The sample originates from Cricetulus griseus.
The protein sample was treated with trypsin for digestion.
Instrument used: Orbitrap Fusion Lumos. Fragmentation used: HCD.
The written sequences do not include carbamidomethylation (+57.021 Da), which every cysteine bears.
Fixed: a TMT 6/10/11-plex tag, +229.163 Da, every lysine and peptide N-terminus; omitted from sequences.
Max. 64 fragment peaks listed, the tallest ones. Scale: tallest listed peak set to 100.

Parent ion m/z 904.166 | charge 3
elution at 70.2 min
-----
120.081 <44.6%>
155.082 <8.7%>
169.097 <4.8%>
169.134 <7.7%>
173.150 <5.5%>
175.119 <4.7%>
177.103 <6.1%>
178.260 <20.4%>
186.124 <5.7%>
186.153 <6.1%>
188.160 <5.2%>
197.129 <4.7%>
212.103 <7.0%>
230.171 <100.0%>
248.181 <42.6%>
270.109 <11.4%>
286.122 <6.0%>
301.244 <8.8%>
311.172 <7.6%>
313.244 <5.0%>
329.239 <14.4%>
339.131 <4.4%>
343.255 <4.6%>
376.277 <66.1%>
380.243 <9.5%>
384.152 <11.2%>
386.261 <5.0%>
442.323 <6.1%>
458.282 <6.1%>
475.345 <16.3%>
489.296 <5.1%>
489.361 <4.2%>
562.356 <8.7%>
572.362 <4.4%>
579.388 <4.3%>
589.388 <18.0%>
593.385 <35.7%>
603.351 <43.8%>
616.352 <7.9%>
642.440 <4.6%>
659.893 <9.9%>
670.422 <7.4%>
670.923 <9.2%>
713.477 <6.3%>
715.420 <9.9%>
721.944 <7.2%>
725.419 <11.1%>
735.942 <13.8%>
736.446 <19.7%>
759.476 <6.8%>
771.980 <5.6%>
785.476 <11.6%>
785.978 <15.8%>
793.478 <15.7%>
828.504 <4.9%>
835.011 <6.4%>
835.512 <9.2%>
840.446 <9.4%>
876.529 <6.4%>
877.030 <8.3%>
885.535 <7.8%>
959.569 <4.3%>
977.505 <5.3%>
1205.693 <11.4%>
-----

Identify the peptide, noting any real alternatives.
GKDFAIDIINSTHDYWK - 99%

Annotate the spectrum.
imm(F) = 120.08 | cleaved tag = 230.17 | y1 = 376.28 | b3++ = 380.24 | b5++ = 489.30 | y2 = 562.36 | b7++ = 603.35 | b8++ = 659.89 | y3 = 725.42 | b3 = 759.48 | y4 = 840.45 | b5-H2O = 959.57 | y5 = 977.51 | b7 = 1205.69

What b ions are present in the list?
b3, b5, b7 and b8.

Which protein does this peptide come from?
inorganic diphosphatase (I79_006047, G3H6S8), residues 194 to 210 (other genes whose proteins hold it: 1).

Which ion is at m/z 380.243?
The peak at m/z 380.243 is the ion b3++, which here means the first 3 residues (GKD), charge 2+.

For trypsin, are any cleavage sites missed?
Missed sites: 1, after K2.